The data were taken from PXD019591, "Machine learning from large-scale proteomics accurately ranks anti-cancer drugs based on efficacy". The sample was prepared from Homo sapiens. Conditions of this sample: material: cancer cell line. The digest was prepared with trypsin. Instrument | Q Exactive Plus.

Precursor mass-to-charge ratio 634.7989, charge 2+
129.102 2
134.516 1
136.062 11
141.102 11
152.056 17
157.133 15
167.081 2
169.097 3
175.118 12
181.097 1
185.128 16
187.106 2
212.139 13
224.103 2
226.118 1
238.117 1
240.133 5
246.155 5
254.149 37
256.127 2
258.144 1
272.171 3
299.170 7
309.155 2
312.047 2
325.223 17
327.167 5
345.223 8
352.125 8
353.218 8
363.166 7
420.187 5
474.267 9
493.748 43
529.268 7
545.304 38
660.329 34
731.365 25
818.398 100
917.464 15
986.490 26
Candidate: LAS(+79.97)VSADAEVAR
Confidence: 99%
PTMs: phosphorylation on S3; Chemical formula: C49H86N15O22P; Monoisotopic mass: 1267.5809 Da; Matched intensity: 79%; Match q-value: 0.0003; Protein: Microtubule-associated protein 2 (MAP2, P11137); Position in protein: 819-830; Protein's organism: Homo sapiens
Ions assigned: 157.133 (a2) | 169.097 (VS-H2O internal) | 175.118 (y1) | 185.128 (b2) | 187.106 (VS internal) | 240.133 (VSA-H2O internal) | 246.155 (y2) | 254.149 (b3-H3PO4) | 258.144 (VSA internal) | 345.223 (y3) | 352.125 (b3) | 353.218 (b4-H3PO4) | 474.267 (y4) | 493.748 (y10-H3PO4^2) | 529.268 (y11-H3PO4^2) | 545.304 (y5) | 660.329 (y6) | 731.365 (y7) | 818.398 (y8) | 917.464 (y9) | 986.490 (y10-H3PO4)